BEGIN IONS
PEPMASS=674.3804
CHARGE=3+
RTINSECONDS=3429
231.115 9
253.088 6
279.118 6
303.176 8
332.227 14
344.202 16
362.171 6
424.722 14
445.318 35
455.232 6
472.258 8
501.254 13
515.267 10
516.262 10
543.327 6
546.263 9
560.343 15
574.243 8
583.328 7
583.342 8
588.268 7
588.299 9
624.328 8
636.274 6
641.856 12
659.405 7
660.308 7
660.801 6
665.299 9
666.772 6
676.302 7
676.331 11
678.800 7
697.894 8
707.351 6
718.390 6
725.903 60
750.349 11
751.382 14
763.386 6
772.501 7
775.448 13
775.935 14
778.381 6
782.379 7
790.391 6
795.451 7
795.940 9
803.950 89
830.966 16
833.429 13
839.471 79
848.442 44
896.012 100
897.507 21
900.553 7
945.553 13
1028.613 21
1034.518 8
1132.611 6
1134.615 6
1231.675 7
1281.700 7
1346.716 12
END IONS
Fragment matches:
896.012 → y17²⁺
803.950 → y15²⁺
839.471 → y16²⁺
725.903 → y13²⁺
445.318 → y4
1028.613 → y9
830.966 → y16-NH3²⁺
344.202 → b3
560.343 → y5
332.227 → y3
775.448 → y14²⁺
945.553 → y18²⁺
231.115 → b2
583.342 → y10²⁺
472.258 → b5
659.405 → y6
772.501 → y7
795.451 → y15-NH3²⁺
900.553 → y8
Hits:
* MVLAGVGIDHQQLVDLGKK (firm, 99%)
PTMs: none; Elemental formula: C89H153N25O26S; Calculated monoisotopic mass: 2020.1139 Da; Precursor error: +2.7 ppm; Intensity explained: 55%; Backbone bonds with an ion: 14 of 18; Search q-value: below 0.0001; Precursor neutral mass: 2020.119 Da; Residues whose order the peaks leave open: G7-D9, G17-K19

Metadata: In terms of species, the sample is from Adineta vaga. Conditions of this sample: material: whole animal soluble protein extract. The peptides result from digestion with trypsin. The instrument in this experiment was timsTOF Pro.